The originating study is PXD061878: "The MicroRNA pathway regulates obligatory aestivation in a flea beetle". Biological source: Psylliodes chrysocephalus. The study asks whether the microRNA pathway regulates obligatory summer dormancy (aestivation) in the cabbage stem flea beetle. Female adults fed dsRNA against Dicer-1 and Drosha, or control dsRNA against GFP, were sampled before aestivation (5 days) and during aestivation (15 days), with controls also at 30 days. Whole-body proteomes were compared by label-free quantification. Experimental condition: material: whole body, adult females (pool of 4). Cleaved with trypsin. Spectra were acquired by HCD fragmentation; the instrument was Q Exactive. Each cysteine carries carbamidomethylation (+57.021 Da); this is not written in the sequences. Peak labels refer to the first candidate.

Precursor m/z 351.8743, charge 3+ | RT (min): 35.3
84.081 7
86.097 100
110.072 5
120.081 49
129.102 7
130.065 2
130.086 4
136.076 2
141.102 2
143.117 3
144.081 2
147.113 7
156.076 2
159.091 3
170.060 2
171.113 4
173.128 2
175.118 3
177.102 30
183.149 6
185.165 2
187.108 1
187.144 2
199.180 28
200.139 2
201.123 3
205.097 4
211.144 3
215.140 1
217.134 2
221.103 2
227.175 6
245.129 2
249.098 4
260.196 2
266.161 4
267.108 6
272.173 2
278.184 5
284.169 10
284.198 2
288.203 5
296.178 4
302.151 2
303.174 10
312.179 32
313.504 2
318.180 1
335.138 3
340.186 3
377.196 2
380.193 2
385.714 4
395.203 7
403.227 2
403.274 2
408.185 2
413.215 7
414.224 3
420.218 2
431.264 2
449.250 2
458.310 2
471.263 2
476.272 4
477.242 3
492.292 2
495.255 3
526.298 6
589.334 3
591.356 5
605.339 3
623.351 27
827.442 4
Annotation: imm K-NH3 at 84.08 | imm L/I at 86.10 | imm H at 110.07 | imm F at 120.08 | y1-H2O at 129.10 | y1-NH3 at 130.09 | int(LG-CO) at 143.12 | y1 at 147.11 | int(LG) at 171.11 | int(GF-CO) at 177.10 | int(PI-CO) at 183.15 | a2 at 199.18 | int(GF) at 205.10 | int(PI) at 211.14 | int(FP-CO) at 217.13 | b2 at 227.18 | int(FP) at 245.13 | int(EH-H2O) at 249.10 | y2-H2O at 266.16 | int(EH) at 267.11 | y2 at 284.17 | b3 at 284.20 | int(GFP) at 302.15 | y5-H2O++ at 303.17 | y5++ at 312.18 | int(LGF) at 318.18 | int(PIE) at 340.19 | y6-NH3++ at 377.20 | int(IEH) at 380.19 | y6++ at 385.71 | y3-H2O at 395.20 | y3 at 413.22 | y7++ at 414.22 | b4 at 431.26 | int(PIEH) at 477.24 | y4 at 526.30 | y5-H2O at 605.34 | y5 at 623.35 | y7 at 827.44
Plausible peptides:
#1 LLGFPIEHK	firm
Precursor mass error: -0.8 ppm
Explained intensity: 83%
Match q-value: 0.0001
From protein: Clu domain-containing protein (PSYICH_LOCUS353, A0A9P0CC40)
Observed mass: 1052.601 Da